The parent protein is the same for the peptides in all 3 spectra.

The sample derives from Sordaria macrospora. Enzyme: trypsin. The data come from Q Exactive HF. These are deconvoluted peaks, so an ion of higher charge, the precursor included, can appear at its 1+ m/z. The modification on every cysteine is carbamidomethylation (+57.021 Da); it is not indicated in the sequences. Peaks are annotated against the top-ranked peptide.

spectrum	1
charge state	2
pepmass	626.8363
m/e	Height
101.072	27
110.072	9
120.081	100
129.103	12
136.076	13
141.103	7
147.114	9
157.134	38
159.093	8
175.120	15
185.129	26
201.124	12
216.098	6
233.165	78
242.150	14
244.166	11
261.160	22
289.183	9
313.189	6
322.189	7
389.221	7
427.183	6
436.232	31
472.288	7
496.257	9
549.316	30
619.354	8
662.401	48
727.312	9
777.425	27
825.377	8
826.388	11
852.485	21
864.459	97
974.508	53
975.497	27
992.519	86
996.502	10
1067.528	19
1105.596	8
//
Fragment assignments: y1+ +R at 175.120, y2+ +F at 322.189, y3+ +N at 436.232, y4+ +I at 549.316, y5+ +L at 662.401, y6+ +D at 777.425, y7+ +S at 864.459, y8+ +Q at 992.519, y9+ +L at 1105.596, b2+ +FL at 261.160, b3+ +Q at 389.221, y8-H2O+ at 974.508, y8-NH3+ at 975.497, a2+ at 233.165, internal-QS at 216.098, internal-LQ at 242.150, imm. Q at 101.072, imm. F at 120.081
Leading candidate: FLQSDLINFR
Match probability: 0.99

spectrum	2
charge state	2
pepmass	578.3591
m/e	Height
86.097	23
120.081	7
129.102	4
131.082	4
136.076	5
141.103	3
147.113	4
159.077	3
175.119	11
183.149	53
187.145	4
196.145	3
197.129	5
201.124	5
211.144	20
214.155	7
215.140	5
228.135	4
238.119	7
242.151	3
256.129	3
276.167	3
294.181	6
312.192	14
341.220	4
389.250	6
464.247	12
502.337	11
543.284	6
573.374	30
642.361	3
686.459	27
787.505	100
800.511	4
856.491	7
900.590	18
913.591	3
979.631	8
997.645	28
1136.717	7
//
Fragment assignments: y1+ +R at 175.119, y2+ +T at 276.167, y3+ +I at 389.250, y4+ +L at 502.337, y5+ +A at 573.374, y6+ +I at 686.459, y7+ +T at 787.505, y8+ +I at 900.590, y9+ +P at 997.645, b2+ +GT at 159.077, b3+ +P at 256.129, y9-H2O+ at 979.631, b3-H2O+ at 238.119, a2+ at 131.082, a3+ at 228.135, internal-PI-CO at 183.149, internal-IT-CO at 187.145, internal-IT-H2O at 197.129, internal-PI at 211.144, internal-IT at 215.140, internal-TPI-H2O at 294.181, internal-TPI at 312.192, imm. L/I at 86.097
Leading candidate: GTPITIALITR
Match probability: 0.99

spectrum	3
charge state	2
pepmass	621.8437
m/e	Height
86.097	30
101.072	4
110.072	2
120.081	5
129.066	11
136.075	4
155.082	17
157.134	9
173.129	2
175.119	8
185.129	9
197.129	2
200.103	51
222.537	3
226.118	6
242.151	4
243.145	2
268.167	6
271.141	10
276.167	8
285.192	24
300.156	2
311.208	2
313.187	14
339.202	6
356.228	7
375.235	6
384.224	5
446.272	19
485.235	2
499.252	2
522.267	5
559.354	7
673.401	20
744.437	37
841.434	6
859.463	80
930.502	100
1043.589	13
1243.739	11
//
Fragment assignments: y1+ +R at 175.119, y2+ +T at 276.167, y3+ +V at 375.235, y4+ +A at 446.272, y5+ +I at 559.354, y6+ +N at 673.401, y7+ +A at 744.437, y8+ +D at 859.463, y9+ +A at 930.502, y10+ +L at 1043.589, b2+ +AG at 129.066, b3+ +A at 200.103, b4+ +L at 313.187, b5+ +A at 384.224, b6+ +D at 499.252, a2+ at 101.072, a4+ at 285.192, a5+ at 356.228, internal-AL-CO at 157.134, internal-AL at 185.129, internal-GAL at 242.151, internal-LAD at 300.156, imm. L/I at 86.097
Leading candidate: AGALADANIAVTR
Match probability: 0.99

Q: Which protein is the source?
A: SAC domain-containing protein (SMACR_01583, A0A8S9A2D9).

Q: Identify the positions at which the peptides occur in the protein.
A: FLQSDLINFR (164-173), GTPITIALITR (208-218), AGALADANIAVTR (539-551).

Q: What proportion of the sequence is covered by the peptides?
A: The peptides include 34 of the 707 residues of the protein (5%).